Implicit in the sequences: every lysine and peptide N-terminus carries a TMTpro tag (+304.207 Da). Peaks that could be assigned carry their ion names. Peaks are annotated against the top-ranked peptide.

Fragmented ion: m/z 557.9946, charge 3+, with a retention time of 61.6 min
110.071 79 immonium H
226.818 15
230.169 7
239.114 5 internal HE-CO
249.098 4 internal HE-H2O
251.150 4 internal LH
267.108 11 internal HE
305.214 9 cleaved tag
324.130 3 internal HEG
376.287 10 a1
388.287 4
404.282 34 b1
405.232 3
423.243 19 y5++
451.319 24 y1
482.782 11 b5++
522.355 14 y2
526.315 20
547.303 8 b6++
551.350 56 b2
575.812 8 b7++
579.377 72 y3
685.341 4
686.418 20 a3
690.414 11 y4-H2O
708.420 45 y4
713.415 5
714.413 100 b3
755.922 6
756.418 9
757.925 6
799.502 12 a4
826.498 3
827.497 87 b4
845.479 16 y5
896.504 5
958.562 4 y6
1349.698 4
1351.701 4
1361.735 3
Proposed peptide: VFYLHEGAK [near certain]
Modified residues: only the fixed ones; Chemical formula: C67[13C]14H124N14[15N]4O19; Mass error: -1.3 ppm; Matched intensity: 87%; Protein: Putative glycosyltransferase (capM1, Q6MPX6); Location: 67-75

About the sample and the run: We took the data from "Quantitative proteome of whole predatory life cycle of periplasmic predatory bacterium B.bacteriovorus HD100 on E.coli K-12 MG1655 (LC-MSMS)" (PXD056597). The specimen is from Bdellovibrio bacteriovorus HD100. Recorded for this sample: strain: HD100 and K-12 MG1655; material: cell pellet; genotype: wild type; medium: Ca/HEPES buffer. Proteolytic enzyme: trypsin. Mass spectrometer: Orbitrap Fusion Lumos.